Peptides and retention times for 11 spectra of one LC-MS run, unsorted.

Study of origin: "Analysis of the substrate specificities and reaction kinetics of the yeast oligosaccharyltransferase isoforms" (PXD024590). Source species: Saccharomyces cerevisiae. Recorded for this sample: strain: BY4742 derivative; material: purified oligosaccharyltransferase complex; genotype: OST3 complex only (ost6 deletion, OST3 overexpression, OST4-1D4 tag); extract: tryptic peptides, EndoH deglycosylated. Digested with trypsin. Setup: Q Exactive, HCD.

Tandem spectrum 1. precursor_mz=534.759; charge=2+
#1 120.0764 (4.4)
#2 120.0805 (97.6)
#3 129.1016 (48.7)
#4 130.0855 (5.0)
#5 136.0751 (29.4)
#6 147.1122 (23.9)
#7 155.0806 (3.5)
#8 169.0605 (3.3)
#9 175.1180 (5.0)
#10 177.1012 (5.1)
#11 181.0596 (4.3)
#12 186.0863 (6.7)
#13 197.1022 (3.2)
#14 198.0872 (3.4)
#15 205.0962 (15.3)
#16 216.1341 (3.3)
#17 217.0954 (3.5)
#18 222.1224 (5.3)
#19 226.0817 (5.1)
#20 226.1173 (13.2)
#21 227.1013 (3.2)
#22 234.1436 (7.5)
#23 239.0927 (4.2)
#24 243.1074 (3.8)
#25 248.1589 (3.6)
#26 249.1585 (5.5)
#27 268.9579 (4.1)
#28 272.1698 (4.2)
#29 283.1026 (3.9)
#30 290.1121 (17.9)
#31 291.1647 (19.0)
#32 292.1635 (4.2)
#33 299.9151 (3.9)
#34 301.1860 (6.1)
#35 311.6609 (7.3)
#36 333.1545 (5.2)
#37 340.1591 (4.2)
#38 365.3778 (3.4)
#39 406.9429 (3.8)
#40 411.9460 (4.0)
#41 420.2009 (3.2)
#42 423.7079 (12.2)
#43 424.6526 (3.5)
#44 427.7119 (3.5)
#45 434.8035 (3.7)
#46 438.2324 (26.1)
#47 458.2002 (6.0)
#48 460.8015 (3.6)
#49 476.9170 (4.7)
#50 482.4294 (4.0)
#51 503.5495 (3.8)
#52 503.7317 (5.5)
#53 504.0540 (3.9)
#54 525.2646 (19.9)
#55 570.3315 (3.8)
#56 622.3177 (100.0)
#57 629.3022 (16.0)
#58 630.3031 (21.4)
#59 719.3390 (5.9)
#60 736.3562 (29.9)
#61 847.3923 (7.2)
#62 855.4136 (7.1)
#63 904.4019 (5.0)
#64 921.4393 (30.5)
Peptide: FGQNPSFGSK (99%)
Labelled peaks: 622.3177 y(6)+, 120.0805 Imm-F, 129.1016 y(1)-H2O+, 921.4393 y(9)+, 736.3562 y(7)+, 438.2324 y(4)+, 147.1122 y(1)+, 525.2646 y(5)+, 291.1647 y(3)+, 205.0962 b(2)+, 423.7079 y(8)-H2O++, 234.1436 y(2)+, 311.6609 y(6)++, 847.3923 y(8)-NH3+, 186.0863 internal GQ, 719.3390 y(7)-NH3+, 333.1545 b(3)+, 177.1012 a(2)+, 130.0855 y(1)-NH3+, 340.1591 internal QNP, 243.1074 internal QN, 216.1341 y(2)-H2O+
Recorded at 29.1 min

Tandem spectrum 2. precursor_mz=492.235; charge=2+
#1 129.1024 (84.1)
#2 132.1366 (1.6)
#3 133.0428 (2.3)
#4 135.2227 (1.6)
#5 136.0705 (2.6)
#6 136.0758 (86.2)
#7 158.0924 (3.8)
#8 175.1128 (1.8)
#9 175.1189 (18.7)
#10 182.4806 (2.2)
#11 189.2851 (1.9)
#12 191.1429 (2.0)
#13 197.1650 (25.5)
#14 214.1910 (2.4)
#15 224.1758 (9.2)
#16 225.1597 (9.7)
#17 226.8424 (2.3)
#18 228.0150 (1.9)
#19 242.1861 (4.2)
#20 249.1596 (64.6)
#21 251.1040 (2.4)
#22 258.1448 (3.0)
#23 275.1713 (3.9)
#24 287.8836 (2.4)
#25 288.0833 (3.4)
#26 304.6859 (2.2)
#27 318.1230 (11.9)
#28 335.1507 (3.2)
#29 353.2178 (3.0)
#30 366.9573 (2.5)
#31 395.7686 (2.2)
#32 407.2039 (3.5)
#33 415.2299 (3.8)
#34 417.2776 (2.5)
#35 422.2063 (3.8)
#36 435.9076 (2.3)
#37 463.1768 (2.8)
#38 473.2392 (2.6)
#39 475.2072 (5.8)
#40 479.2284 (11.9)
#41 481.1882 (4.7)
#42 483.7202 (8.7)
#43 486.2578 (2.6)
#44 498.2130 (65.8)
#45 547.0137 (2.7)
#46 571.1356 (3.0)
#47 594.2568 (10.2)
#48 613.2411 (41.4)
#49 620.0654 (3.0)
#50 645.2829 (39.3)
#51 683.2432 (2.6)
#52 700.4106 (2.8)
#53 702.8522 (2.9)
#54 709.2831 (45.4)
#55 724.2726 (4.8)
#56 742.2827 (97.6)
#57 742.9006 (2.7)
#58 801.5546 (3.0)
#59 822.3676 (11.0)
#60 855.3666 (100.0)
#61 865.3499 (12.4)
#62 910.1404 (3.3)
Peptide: KLEDYC(cam)R (99%)
Labelled peaks: 855.3666 y(6)+, 742.2827 y(5)+, 136.0758 Imm-Y, 498.2130 y(3)+, 613.2411 y(4)+, 175.1189 y(1)+, 318.1230 y(2)-NH3+, 225.1597 b(2)-NH3+, 224.1758 b(2)-H2O+, 483.7202 precursor-NH3++, 724.2726 y(5)-H2O+, 481.1882 y(3)-NH3+, 242.1861 b(2)+, 158.0924 y(1)-NH3+, 335.1507 y(2)+, 353.2178 b(3)-H2O+, 486.2578 b(4)+, 214.1910 a(2)+, 133.0428 Imm-C(cam)
Probable co-eluting peptide: YIDDGM(ox)QK (2+), giving 275.1713 y(2)+, 422.2063 y(3)+, 479.2284 y(4)+, 594.2568 y(5)+, 709.2831 y(6)+, 822.3676 y(7)+
Recorded at 12.4 min

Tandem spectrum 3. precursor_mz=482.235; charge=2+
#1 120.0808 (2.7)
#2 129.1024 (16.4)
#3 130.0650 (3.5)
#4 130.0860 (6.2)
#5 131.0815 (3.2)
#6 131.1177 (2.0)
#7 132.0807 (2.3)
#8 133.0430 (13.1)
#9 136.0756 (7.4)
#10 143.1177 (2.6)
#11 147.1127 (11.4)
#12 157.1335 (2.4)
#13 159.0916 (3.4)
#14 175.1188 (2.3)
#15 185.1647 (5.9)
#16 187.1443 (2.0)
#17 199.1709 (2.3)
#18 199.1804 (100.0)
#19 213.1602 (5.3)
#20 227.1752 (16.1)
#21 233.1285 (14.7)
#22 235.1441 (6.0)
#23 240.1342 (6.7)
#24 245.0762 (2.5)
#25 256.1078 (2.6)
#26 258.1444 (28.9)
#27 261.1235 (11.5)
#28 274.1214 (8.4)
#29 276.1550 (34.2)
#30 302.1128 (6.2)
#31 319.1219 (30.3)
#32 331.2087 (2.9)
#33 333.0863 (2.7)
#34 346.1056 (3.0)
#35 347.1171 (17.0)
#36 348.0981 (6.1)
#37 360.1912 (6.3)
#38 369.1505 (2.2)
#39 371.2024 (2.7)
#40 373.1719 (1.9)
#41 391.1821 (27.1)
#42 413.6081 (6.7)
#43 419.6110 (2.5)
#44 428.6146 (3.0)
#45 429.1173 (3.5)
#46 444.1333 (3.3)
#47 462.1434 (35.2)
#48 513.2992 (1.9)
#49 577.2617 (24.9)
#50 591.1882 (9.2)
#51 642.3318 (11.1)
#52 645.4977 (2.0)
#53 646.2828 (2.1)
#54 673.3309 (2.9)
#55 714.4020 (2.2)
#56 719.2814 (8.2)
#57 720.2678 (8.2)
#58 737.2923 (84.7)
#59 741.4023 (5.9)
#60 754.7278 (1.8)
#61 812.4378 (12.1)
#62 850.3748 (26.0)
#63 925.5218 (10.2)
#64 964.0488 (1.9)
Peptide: IIC(cam)WDEK (99%)
Labelled peaks: 199.1804 a(2)+, 737.2923 y(5)+, 462.1434 internal C(cam)WD, 276.1550 y(2)+, 319.1219 internal C(cam)W-CO, 258.1444 y(2)-H2O+, 391.1821 y(3)+, 850.3748 y(6)+, 577.2617 y(4)+, 347.1171 internal C(cam)W, 129.1024 y(1)-H2O+, 227.1752 b(2)+, 133.0430 Imm-C(cam), 147.1127 y(1)+, 591.1882 internal C(cam)WDE, 274.1214 internal IC(cam), 720.2678 y(5)-NH3+, 719.2814 y(5)-H2O+, 302.1128 internal WD, 130.0860 y(1)-NH3+, 159.0916 Imm-W, 245.0762 internal DE, 369.1505 y(5)++, 373.1719 y(3)-H2O+
Probable co-eluting peptide: ASPYVIAVSSHGVR (3+), giving 175.1188 y(1)+, 331.2087 y(3)+, 642.3318 y(6)+, 741.4023 y(7)+, 812.4378 y(8)+, 925.5218 y(9)+
Recorded at 41.6 min

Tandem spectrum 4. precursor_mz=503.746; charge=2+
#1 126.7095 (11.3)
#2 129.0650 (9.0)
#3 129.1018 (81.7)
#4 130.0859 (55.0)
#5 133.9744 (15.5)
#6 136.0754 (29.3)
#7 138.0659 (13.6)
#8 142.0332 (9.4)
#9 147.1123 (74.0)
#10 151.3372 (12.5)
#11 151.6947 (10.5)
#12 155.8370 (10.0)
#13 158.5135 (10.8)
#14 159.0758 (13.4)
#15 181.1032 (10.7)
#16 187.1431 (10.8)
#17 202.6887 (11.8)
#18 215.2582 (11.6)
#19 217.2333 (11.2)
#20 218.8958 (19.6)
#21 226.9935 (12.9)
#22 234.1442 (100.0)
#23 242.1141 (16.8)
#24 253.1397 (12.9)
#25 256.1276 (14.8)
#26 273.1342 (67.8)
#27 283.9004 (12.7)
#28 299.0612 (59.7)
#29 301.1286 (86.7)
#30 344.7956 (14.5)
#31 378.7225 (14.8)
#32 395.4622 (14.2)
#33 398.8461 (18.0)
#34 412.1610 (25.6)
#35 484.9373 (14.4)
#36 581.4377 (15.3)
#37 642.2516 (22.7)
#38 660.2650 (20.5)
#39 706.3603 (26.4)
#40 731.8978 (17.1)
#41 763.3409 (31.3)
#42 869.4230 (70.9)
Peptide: HYEETISK (99%)
Labelled peaks: 234.1442 y(2)+, 301.1286 b(2)+, 129.1018 y(1)-H2O+, 147.1123 y(1)+, 869.4230 y(7)+, 273.1342 a(2)+, 130.0859 y(1)-NH3+, 136.0754 Imm-Y, 706.3603 y(6)+, 412.1610 b(3)-H2O+, 642.2516 b(5)-H2O+, 660.2650 b(5)+
Recorded at 9.9 min

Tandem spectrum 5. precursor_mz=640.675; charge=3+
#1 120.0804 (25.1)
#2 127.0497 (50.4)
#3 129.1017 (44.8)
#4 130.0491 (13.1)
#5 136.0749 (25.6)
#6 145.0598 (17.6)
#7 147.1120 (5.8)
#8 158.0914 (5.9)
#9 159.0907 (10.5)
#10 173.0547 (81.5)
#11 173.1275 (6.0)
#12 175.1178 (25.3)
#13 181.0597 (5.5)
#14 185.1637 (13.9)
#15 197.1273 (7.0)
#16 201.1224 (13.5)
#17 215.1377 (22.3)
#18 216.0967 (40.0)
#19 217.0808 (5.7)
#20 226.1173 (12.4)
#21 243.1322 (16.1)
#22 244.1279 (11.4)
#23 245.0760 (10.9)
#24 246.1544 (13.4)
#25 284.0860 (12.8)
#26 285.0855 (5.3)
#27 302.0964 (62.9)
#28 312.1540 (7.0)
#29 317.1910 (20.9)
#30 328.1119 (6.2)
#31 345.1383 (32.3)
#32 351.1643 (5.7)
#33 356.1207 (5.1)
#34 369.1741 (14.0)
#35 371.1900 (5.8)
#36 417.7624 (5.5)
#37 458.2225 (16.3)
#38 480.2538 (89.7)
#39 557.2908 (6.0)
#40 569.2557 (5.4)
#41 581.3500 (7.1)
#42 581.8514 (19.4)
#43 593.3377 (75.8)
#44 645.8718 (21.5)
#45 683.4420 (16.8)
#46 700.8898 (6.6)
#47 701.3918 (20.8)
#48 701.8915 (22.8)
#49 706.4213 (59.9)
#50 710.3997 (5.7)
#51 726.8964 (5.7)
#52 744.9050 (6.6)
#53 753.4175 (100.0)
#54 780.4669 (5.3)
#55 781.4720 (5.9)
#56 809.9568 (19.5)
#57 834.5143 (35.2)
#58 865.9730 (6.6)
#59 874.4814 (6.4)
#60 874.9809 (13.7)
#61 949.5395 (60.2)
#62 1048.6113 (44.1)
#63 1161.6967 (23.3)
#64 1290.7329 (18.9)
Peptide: GDELSQELVDKLIYAAR (99%)
Labelled peaks: 753.4175 y(13)++, 480.2538 y(4)+, 173.0547 b(2)+, 593.3377 y(5)+, 302.0964 b(3)+, 949.5395 y(8)+, 706.4213 y(6)+, 1048.6113 y(9)+, 216.0967 internal SQ, 834.5143 y(7)+, 345.1383 internal SQE, 136.0749 Imm-Y, 175.1178 y(1)+, 1161.6967 y(10)+, 701.8915 y(12)-NH3++ isotope, 215.1377 internal EL-CO, 645.8718 y(11)++, 317.1910 y(3)+, 701.3918 y(12)-NH3++, 809.9568 y(14)++, 1290.7329 y(11)+, 145.0598 a(2)+, 458.2225 internal ELSQ, 243.1322 internal EL, 201.1224 internal LS, 246.1544 y(2)+, 284.0860 b(3)-H2O+, 244.1279 internal DK, 245.0760 internal DE, 581.3500 y(10)++, 865.9730 y(15)-NH3++, 700.8898 y(12)-H2O++, 744.9050 y(13)-NH3++, 874.4814 y(15)++, 173.1275 internal LS-CO, 158.0914 y(1)-NH3+, 371.1900 internal QEL, 217.0808 internal DE-CO, 417.7624 y(7)++
Recorded at 89.7 min

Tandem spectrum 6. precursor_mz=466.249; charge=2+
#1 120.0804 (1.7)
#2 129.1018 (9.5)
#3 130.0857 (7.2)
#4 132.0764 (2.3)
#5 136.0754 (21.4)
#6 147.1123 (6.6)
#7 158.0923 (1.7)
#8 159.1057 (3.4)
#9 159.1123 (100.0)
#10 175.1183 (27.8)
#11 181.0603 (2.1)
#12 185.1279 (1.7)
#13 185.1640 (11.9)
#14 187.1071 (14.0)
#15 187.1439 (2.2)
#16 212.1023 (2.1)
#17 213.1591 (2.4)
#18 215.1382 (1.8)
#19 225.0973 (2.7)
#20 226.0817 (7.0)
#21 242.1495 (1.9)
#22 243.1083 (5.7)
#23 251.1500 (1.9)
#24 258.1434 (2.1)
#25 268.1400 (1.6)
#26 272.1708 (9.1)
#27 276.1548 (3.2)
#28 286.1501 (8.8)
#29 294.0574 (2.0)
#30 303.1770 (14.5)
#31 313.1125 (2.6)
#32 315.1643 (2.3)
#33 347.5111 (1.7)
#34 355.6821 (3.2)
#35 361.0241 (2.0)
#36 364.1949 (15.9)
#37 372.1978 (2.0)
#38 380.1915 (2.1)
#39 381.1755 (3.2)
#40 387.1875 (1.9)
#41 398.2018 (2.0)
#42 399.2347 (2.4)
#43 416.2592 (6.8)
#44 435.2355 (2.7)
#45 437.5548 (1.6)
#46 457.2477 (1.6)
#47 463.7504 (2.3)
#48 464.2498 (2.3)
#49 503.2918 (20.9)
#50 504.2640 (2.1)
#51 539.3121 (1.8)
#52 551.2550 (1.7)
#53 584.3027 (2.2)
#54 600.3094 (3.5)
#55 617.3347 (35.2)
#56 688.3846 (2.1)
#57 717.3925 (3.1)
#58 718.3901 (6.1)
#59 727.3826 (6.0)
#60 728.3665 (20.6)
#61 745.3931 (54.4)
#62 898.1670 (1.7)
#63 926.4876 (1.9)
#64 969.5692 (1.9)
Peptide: SVQNSLQR (90%)
Labelled peaks: 159.1123 a(2)+, 745.3931 y(6)+, 617.3347 y(5)+, 175.1183 y(1)+, 503.2918 y(4)+, 728.3665 y(6)-NH3+, 364.1949 y(6)-H2O++, 303.1770 y(2)+, 187.1071 b(2)+, 286.1501 y(2)-NH3+, 416.2592 y(3)+, 727.3826 y(6)-H2O+, 243.1083 internal QN, 600.3094 y(5)-NH3+, 399.2347 y(3)-NH3+, 315.1643 b(3)+, 242.1495 internal LQ, 158.0923 y(1)-NH3+, 457.2477 precursor-H2O++
Recorded at 13.6 min

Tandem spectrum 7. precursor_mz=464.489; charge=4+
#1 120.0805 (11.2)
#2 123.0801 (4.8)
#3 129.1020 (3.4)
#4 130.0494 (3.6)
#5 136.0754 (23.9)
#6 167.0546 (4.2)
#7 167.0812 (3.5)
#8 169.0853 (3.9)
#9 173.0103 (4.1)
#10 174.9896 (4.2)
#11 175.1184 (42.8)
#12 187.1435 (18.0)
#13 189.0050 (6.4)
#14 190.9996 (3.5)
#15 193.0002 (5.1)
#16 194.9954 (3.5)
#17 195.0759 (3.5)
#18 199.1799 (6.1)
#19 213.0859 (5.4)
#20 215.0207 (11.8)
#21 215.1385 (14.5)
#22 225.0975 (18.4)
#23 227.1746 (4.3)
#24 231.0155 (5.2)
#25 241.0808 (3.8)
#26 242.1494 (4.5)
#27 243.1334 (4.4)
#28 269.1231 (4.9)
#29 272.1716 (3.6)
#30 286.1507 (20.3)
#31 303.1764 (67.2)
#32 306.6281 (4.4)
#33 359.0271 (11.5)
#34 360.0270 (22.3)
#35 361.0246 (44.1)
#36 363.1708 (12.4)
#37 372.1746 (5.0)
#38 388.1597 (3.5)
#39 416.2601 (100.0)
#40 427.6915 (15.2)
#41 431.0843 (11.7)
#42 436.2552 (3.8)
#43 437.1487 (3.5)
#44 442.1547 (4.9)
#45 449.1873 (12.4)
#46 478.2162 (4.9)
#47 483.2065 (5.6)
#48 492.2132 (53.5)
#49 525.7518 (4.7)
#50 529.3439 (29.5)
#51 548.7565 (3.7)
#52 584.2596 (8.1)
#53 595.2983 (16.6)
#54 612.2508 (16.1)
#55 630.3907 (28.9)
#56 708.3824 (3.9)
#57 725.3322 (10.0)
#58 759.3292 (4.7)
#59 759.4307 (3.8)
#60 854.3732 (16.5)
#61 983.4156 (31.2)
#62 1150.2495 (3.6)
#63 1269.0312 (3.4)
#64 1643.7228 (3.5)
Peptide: SHSHYLEEIETLIQR (99%)
Labelled peaks: 416.2601 y(3)+, 303.1764 y(2)+, 492.2132 b(8)++, 175.1184 y(1)+, 983.4156 b(8)+, 529.3439 y(4)+, 630.3907 y(5)+, 136.0754 Imm-Y, 286.1507 y(2)-NH3+, 225.0975 b(2)+, 187.1435 internal TL-CO, 854.3732 b(7)+, 612.2508 b(5)+, 427.6915 b(7)++, 215.1385 internal TL, 363.1708 b(6)++, 449.1873 b(4)+, 725.3322 b(6)+, 584.2596 a(5)+, 199.1799 internal LI-CO, 483.2065 b(8)-H2O++, 372.1746 internal LEE, 242.1494 internal IQ, 243.1334 internal LE, 306.6281 b(5)++, 227.1746 internal LI, 759.4307 y(6)+, 548.7565 b(9)++, 388.1597 internal SHY
Recorded at 71.8 min

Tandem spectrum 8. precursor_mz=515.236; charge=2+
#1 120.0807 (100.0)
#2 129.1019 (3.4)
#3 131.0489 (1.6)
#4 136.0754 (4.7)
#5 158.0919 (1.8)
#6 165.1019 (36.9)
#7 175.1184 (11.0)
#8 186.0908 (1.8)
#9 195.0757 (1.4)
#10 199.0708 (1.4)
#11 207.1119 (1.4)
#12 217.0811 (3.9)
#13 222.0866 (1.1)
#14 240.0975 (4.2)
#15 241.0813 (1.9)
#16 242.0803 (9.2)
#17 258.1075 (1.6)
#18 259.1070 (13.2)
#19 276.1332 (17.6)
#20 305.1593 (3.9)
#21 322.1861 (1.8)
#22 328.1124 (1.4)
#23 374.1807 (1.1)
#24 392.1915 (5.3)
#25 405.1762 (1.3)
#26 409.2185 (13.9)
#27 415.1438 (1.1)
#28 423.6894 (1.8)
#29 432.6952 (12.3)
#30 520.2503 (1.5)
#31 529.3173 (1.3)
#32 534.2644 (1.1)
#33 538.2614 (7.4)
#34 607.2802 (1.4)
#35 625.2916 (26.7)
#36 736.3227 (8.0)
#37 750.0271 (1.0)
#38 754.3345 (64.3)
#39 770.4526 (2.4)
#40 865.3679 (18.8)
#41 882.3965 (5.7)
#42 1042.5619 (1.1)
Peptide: FQESESFR (99%)
Labelled peaks: 120.0807 Imm-F, 754.3345 y(6)+, 625.2916 y(5)+, 865.3679 y(7)-NH3+, 276.1332 b(2)+, 409.2185 y(3)+, 259.1070 b(2)-NH3+, 432.6952 y(7)-H2O++, 175.1184 y(1)+, 736.3227 y(6)-H2O+, 538.2614 y(4)+, 882.3965 y(7)+, 392.1915 y(3)-NH3+, 240.0975 internal QE-H2O, 217.0811 internal ES, 305.1593 y(2)-NH3+, 322.1861 y(2)+, 158.0919 y(1)-NH3+, 258.1075 internal QE, 520.2503 y(4)-H2O+, 607.2802 y(5)-H2O+, 199.0708 internal ES-H2O, 405.1762 b(3)+
Recorded at 28.7 min

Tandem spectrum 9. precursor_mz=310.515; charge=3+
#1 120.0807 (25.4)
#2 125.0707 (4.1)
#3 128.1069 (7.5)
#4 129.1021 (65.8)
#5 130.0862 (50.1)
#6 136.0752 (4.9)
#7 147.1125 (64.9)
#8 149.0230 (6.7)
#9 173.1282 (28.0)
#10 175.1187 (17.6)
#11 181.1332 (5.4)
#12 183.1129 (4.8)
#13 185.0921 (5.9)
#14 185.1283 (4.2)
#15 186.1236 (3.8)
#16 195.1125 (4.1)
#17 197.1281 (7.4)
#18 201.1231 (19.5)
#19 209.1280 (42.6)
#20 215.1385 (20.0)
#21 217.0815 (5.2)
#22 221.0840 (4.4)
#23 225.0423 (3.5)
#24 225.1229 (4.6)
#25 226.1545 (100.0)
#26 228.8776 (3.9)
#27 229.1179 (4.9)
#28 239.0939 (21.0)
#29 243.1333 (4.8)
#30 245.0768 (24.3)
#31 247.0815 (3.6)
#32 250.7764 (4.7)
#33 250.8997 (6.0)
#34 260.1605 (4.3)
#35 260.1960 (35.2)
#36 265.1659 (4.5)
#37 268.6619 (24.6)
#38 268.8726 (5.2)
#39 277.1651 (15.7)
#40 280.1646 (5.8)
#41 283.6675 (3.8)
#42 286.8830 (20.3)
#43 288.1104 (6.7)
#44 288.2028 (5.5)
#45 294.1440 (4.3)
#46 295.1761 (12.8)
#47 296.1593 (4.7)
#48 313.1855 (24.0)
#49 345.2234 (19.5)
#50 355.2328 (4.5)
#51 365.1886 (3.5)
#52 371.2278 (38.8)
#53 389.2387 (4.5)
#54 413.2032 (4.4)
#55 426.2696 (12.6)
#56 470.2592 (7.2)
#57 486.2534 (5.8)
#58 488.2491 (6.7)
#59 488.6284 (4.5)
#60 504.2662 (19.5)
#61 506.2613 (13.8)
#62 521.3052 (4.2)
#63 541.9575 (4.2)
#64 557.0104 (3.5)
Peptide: KPSLDEIK (98%)
Labelled peaks: 226.1545 b(2)+, 129.1021 y(1)-H2O+, 147.1125 y(1)+, 130.0862 y(1)-NH3+, 209.1280 b(2)-NH3+, 371.2278 y(3)-H2O+, 260.1960 y(2)+, 173.1282 internal SL-CO, 245.0768 internal DE, 313.1855 b(3)+, 215.1385 internal EI-CO, 201.1231 internal SL, 504.2662 y(4)+, 295.1761 b(3)-H2O+, 426.2696 b(4)+, 185.0921 internal PS, 486.2534 y(4)-H2O+, 217.0815 internal DE-CO, 229.1179 internal LD, 183.1129 internal SL-H2O, 243.1333 internal EI, 296.1593 b(3)-NH3+, 225.1229 internal EI-H2O, 389.2387 y(3)+, 413.2032 internal PSLD
Recorded at 19.0 min

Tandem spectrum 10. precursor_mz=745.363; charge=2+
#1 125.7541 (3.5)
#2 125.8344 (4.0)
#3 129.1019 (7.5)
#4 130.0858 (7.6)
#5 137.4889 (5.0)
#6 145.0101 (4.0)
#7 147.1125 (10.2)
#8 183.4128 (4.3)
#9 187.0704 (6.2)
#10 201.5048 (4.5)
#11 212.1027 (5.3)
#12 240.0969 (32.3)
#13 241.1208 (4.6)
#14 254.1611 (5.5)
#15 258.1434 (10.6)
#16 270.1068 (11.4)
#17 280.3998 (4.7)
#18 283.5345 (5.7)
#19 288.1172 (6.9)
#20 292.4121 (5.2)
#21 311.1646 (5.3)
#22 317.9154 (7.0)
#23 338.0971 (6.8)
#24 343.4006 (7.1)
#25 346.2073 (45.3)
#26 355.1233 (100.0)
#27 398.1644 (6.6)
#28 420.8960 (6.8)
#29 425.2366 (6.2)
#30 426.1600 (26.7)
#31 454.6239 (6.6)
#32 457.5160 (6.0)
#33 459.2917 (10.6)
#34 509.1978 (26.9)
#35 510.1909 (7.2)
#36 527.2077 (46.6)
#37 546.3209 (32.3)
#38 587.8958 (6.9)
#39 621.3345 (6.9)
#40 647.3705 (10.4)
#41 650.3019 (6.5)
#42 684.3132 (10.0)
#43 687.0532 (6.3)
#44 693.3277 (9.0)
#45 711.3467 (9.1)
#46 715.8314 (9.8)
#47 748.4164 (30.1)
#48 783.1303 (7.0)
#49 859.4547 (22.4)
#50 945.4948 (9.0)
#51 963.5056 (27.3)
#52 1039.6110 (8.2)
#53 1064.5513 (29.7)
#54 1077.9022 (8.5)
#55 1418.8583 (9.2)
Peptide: (pyro)-QQDATSQTTSLAQK (99%)
Labelled peaks: 355.1233 b(3)+, 527.2077 b(5)+, 346.2073 y(3)+, 240.0969 b(2)+, 546.3209 y(5)+, 748.4164 y(7)+, 1064.5513 y(10)+, 963.5056 y(9)+, 509.1978 b(5)-H2O+, 426.1600 b(4)+, 859.4547 y(8)-NH3+, 270.1068 internal DAT-H2O, 459.2917 y(4)+, 258.1434 y(2)-NH3+, 647.3705 y(6)+, 147.1125 y(1)+, 945.4948 y(9)-H2O+, 130.0858 y(1)-NH3+, 129.1019 y(1)-H2O+, 288.1172 internal DAT, 338.0971 b(3)-NH3+, 398.1644 a(4)+, 187.0704 internal DA, 212.1027 a(2)+
Recorded at 35.0 min

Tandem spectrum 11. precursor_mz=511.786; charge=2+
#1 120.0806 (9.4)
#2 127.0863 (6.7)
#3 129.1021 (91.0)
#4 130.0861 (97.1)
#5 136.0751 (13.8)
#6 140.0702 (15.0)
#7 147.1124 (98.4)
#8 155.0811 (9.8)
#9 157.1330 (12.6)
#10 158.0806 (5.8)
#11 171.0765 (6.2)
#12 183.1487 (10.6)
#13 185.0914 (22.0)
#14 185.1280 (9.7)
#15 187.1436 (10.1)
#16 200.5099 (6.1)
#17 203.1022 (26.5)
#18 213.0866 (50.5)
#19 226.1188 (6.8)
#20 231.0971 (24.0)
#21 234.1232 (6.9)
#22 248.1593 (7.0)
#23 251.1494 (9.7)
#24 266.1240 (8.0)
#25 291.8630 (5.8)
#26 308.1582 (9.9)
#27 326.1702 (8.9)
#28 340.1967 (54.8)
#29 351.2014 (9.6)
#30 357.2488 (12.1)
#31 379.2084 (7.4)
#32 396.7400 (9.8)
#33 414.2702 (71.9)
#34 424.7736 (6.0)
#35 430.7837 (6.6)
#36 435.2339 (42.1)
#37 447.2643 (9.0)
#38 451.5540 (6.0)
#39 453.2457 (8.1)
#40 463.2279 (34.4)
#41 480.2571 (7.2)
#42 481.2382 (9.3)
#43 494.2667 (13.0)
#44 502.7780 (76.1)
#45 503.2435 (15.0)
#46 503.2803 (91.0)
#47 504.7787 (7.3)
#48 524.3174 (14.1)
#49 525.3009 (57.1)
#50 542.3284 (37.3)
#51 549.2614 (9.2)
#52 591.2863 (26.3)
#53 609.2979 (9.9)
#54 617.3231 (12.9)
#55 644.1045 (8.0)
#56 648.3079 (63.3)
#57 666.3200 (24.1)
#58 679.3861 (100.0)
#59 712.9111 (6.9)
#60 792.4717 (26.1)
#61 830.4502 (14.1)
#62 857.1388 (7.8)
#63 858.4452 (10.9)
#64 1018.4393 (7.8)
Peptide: ETLHQGPIK (99%)
Labelled peaks: 679.3861 y(6)+, 147.1124 y(1)+, 130.0861 y(1)-NH3+, 129.1021 y(1)-H2O+, 503.2803 precursor-H2O++ isotope, 502.7780 precursor-H2O++, 414.2702 y(4)+, 648.3079 b(6)-H2O+, 525.3009 y(5)-NH3+, 340.1967 y(6)++, 213.0866 b(2)-H2O+, 542.3284 y(5)+, 463.2279 b(4)-H2O+, 203.1022 a(2)+, 591.2863 b(5)-H2O+, 792.4717 y(7)+, 666.3200 b(6)+, 231.0971 b(2)+, 357.2488 y(3)+, 858.4452 b(8)-H2O+, 609.2979 b(5)+, 155.0811 internal GP, 396.7400 y(7)++, 251.1494 internal LH, 481.2382 b(4)+, 447.2643 y(8)++, 326.1702 b(3)-H2O+, 453.2457 a(4)+, 266.1240 internal HQ, 379.2084 internal LHQ, 480.2571 internal TLHQ, 127.0863 internal GP-CO
Recorded at 12.7 min